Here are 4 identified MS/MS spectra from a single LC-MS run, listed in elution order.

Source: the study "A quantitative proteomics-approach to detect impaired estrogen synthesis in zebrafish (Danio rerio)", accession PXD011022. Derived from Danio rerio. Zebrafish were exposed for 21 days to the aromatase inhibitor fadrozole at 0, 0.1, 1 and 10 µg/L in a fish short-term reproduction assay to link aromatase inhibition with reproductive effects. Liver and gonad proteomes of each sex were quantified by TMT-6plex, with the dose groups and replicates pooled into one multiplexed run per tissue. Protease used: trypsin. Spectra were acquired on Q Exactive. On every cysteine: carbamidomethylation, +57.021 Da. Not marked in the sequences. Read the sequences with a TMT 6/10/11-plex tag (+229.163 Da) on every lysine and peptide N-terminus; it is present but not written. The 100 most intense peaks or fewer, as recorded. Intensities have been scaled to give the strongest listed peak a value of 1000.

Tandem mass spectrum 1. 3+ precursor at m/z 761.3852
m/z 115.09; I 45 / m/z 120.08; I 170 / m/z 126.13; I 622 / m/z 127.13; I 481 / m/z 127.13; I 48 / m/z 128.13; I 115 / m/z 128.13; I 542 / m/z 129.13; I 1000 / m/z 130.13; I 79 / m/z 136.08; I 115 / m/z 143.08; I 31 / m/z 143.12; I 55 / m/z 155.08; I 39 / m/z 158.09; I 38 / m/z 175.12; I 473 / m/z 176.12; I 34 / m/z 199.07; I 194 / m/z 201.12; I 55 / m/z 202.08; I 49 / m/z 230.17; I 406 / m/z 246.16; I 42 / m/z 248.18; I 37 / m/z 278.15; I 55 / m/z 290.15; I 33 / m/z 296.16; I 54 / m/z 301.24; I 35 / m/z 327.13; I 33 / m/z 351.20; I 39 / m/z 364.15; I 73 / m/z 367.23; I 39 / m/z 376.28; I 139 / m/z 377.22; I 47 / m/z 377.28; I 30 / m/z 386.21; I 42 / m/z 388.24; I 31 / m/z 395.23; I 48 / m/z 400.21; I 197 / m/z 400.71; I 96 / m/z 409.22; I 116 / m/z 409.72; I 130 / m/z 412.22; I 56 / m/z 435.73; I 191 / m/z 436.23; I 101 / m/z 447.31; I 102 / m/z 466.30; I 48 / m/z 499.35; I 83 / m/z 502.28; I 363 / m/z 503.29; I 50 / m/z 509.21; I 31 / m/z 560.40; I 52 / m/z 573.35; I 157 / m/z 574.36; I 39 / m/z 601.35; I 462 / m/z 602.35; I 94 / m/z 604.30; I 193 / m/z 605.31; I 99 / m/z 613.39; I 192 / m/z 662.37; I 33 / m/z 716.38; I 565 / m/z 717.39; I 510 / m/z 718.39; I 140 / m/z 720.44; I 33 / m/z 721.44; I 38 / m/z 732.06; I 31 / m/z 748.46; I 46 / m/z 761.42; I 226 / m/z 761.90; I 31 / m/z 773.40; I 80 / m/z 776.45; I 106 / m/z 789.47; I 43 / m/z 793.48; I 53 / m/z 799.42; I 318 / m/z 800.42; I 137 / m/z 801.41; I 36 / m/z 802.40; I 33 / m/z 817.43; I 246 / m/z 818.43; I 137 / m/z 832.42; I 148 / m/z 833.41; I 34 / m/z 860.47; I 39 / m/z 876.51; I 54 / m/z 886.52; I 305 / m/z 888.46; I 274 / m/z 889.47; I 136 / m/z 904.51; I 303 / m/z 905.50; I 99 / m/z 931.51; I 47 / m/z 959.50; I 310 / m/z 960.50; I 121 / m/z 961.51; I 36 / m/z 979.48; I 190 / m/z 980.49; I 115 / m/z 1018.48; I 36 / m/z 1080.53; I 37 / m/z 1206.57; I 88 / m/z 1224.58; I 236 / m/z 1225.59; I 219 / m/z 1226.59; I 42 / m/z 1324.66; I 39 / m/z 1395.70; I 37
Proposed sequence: GTGGVDTAAVGSTFDISNLDR
Estimated confidence: confident, 99%
Other possibilities: none
Modified residues: only the fixed ones; Species: Danio rerio
Peak labels: 129.13: reporter ion | 126.13: reporter ion | 716.38: b6 | 128.13: reporter ion | 717.39: b6 isotope | 127.13: reporter ion | 175.12: y1 | 601.35: b5 | 230.17: tag ion | 502.28: b4 | 799.42: b7-H2O | 959.50: b9 | 888.46: b8 | 817.43: b7 | 1224.58: y11 | 1225.59: y11 isotope | 604.30: y5 | 979.48: y8 | 120.08: imm F | 573.35: a5 | 832.42: y7 | 718.39: b6 2nd isotope | 818.43: b7 isotope | 800.42: b7-H2O isotope | 889.47: b8 isotope | 960.50: b9 isotope | 128.13: reporter ion | 980.49: y8 isotope | 605.31: y5 isotope | 602.35: b5 isotope | 1206.57: y11-H2O | 130.13: reporter ion | 364.15: internal-TFD | 201.12: internal-IS | 503.29: b4 isotope | 202.08: internal-SN | 127.13: reporter ion | 931.51: a9 | 115.09: internal-AA-CO | 1226.59: y11 2nd isotope | 574.36: a5 isotope | 860.47: a8 | 158.09: y1-NH3 | 1080.53: y9 | 961.51: b9 2nd isotope | 176.12: y1 isotope | 833.41: y7 isotope | 290.15: y2 | 388.24: b2 | 143.08: internal-AA

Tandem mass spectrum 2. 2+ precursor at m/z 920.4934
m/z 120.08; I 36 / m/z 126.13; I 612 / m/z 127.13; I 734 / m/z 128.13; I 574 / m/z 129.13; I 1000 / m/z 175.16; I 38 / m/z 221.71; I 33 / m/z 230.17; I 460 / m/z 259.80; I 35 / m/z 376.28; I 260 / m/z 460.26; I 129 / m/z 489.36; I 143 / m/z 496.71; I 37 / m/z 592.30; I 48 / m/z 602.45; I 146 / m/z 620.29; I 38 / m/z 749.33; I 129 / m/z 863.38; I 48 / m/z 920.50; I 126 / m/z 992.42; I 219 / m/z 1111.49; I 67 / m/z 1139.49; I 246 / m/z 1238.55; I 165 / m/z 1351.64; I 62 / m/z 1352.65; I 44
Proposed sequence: TECENEFVLIK
Estimated confidence: confident, 99%
Other possibilities: none
Modified residues: only the fixed ones; Species: Danio rerio
Peak labels: 129.13: reporter ion | 127.13: reporter ion | 126.13: reporter ion | 128.13: reporter ion | 230.17: tag ion | 376.28: y1 | 1139.49: b7 | 992.42: b6 | 1238.55: b8 | 602.45: y3 | 489.36: y2 | 460.26: b2 | 749.33: b4 | 920.50: precursor 2+ | 1111.49: a7 | 1351.64: b9 | 592.30: a3 | 863.38: b5 | 1352.65: b9 isotope | 620.29: b3 | 120.08: imm F

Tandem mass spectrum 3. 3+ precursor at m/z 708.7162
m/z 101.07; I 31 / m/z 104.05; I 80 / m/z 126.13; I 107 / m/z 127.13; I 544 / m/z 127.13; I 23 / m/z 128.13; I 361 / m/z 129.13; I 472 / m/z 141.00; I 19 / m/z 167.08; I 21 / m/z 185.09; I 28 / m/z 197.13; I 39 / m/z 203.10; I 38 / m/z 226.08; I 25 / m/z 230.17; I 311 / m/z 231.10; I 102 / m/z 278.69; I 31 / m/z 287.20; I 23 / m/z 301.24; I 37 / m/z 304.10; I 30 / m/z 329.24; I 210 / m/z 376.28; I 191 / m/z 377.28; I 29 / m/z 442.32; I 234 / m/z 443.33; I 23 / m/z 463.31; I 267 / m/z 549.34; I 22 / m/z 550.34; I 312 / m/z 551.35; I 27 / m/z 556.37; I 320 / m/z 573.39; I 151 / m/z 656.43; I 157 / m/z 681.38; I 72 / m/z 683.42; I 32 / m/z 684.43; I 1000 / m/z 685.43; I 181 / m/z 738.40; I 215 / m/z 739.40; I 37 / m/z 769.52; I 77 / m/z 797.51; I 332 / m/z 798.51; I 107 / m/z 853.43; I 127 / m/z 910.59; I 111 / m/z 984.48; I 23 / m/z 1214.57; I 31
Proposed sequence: VINQILTEMDGMSSK
Estimated confidence: confident, 99%
Other possibilities: none
Modified residues: only the fixed ones; Species: Danio rerio
Peak labels: 684.43: b4 | 127.13: reporter ion | 129.13: reporter ion | 128.13: reporter ion | 797.51: b5 | 556.37: b3 | 550.34: y3 | 230.17: tag ion | 463.31: y2 | 442.32: b2 | 738.40: y5 | 329.24: b1 | 376.28: y1 | 685.43: b4 isotope | 656.43: a4 | 853.43: y6 | 910.59: b6 | 798.51: b5 isotope | 126.13: reporter ion | 231.10: internal-TE | 104.05: imm M | 769.52: a5 | 681.38: y4 | 203.10: internal-TE-CO | 739.40: y5 isotope | 301.24: a1 | 1214.57: y9 | 101.07: imm Q | 304.10: internal-MDG | 377.28: y1 isotope | 551.35: y3 isotope | 984.48: y7 | 127.13: reporter ion | 443.33: b2 isotope

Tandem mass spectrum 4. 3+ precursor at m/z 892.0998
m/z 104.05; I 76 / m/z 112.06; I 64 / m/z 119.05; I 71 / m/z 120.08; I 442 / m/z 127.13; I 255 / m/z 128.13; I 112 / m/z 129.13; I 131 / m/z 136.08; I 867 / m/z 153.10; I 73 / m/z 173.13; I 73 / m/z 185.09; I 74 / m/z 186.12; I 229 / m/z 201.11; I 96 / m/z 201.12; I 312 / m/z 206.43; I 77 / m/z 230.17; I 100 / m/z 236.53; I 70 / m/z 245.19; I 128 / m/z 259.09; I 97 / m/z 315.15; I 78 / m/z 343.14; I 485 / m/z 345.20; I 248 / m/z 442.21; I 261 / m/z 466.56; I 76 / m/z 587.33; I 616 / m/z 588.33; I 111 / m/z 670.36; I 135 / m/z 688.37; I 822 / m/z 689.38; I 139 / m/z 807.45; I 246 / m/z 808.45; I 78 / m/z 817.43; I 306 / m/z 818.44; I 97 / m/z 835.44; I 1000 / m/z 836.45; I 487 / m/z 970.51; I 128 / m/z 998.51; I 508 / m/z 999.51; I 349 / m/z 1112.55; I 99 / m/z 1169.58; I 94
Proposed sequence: DIETFYNTTVEEMPMNVADLI
Estimated confidence: probable, 90%
Other possibilities: none
Modified residues: only the fixed ones
Peak labels: 835.44: b5 | 136.08: imm Y | 688.37: b4 | 587.33: b3 | 998.51: b6 | 836.45: b5 isotope | 343.14: internal-PMN | 120.08: imm F | 999.51: b6 isotope | 201.12: internal-TV | 817.43: b5-H2O | 442.21: internal-PMNV | 127.13: reporter ion | 345.20: b1 | 807.45: a5 | 689.38: b4 isotope | 670.36: b4-H2O | 129.13: reporter ion | 970.51: a6 | 245.19: y2 | 128.13: reporter ion | 588.33: b3 isotope | 230.17: tag ion | 1112.55: b7 | 818.44: b5-H2O isotope | 259.09: internal-EE | 808.45: a5 isotope | 104.05: imm M | 173.13: internal-TV-CO